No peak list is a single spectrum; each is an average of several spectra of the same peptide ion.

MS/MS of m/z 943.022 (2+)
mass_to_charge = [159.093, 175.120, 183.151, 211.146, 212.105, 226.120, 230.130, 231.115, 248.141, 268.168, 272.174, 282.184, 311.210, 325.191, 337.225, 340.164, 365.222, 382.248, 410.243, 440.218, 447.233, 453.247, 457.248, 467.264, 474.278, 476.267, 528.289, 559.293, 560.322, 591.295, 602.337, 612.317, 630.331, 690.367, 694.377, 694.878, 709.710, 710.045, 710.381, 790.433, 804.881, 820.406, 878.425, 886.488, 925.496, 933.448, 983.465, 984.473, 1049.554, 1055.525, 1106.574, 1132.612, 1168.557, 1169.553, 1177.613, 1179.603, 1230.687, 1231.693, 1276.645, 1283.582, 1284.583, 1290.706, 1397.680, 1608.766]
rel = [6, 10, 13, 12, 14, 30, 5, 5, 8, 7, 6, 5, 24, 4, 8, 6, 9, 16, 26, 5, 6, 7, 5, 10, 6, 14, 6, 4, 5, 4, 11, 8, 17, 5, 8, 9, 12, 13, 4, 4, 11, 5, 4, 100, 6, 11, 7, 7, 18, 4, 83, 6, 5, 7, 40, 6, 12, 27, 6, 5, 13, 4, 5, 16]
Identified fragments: 886.488 = y8+, 1106.574 = y10+, 1177.613 = y11+, 226.120 = int AGP, 410.243 = b9-NH3++, 1049.554 = y9+, 476.267 = y4+, 183.151 = int PL-CO, 211.146 = int PL, 175.120 = y1+, 694.878 = y13++ M+1, 694.377 = y13++, 268.168 = int GPL, 282.184 = int PLA, 690.367 = y6+, 1290.706 = y12+, 591.295 = y5+, 790.433 = b16-H2O++
Top hit: QLKAGPLAGYPVVDMGIR, 98%
Backbone bonds with an ion: 10 of 17 | Protein match: Elongation factor G (fusA, P0A6M8) | Position in protein: 560-577 | Order taken from the database: Q1-G5, P11-V12, M15-I17

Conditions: Sampled organism(s): Escherichia coli. How were the ions fragmented? By HCD.